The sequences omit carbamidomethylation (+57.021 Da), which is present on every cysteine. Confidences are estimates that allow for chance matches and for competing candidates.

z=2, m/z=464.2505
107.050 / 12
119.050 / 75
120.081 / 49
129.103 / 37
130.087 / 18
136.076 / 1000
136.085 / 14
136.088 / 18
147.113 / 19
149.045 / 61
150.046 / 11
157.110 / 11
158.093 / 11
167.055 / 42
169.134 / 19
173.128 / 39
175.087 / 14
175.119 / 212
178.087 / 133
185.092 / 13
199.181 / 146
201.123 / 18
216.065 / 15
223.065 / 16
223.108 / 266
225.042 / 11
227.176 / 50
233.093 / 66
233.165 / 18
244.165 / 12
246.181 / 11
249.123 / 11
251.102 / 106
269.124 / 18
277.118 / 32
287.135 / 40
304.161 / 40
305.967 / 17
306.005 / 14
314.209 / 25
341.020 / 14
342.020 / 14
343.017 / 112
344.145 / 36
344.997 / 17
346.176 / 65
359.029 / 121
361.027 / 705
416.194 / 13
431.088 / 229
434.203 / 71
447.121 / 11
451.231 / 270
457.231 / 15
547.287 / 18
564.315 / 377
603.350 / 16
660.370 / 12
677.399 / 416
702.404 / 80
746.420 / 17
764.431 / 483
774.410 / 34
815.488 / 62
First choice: YSLLFER - 0.99
Modified residues: none; Theoretical neutral mass: 926.4862 Da; Share of listed intensity explained: 65%; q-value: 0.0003; Protein match: DNA polymerase III subunit alpha (dnaE, Q180P3); Order not fixed by the main ion series: none
Peak identities:
ion	m/z
immonium F	120.081
immonium Y	136.076
y1-H2O	157.110
y1-NH3	158.093
SL-CO internal	173.128
y1	175.119
LL-CO internal	199.181
SL internal	201.123
a2	223.108
LL internal	227.176
b2-H2O	233.093
FE-CO internal	249.123
b2	251.102
FE internal	277.118
y2-NH3	287.135
y2	304.161
SLL internal	314.209
b3-H2O	346.176
y3-NH3	434.203
y3	451.231
y4-NH3	547.287
y4	564.315
y5-NH3	660.370
y5	677.399
y6-H2O	746.420
y6	764.431

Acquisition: Species of origin: Clostridioides difficile 630. Conditions of this sample: strain: 630; material: spores; extract: total spore proteins, urea 8 M. The digesting enzyme was trypsin. These are HCD spectra acquired on Q Exactive HF.